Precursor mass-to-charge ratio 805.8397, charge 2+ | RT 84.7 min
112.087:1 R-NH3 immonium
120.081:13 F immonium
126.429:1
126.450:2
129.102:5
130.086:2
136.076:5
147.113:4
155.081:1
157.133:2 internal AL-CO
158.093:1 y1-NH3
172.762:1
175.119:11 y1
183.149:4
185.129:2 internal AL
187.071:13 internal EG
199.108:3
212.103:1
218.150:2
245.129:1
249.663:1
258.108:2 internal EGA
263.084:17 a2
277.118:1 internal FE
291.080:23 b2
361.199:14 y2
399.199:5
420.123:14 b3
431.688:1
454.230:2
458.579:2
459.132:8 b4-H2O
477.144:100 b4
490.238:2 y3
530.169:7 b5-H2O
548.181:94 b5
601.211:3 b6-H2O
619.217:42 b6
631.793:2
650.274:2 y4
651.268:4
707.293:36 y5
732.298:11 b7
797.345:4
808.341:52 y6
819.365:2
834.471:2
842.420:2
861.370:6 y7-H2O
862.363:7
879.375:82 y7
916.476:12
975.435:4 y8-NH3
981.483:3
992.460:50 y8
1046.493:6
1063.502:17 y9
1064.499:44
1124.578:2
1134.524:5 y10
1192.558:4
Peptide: C(pyrocam)FEGAALATGC(cam)EWR
Posterior probability: 75%
Lower-ranked matches: none found
Precursor neutral mass: 1609.665 Da

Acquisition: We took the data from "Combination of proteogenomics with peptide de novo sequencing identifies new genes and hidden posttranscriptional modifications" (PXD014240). The sample was sourced from Sordaria macrospora. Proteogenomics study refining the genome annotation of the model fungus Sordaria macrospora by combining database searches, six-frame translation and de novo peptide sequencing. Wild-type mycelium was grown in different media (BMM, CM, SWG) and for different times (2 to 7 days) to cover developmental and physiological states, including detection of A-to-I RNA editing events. The sample: strain: R19027 (wild type); genotype: wild type; genome: PRJNA391581; material: mycelium; time: 7 days; medium: BMM liquid medium; method: trypsin digestion, pH 8. The peptides result from digestion with trypsin.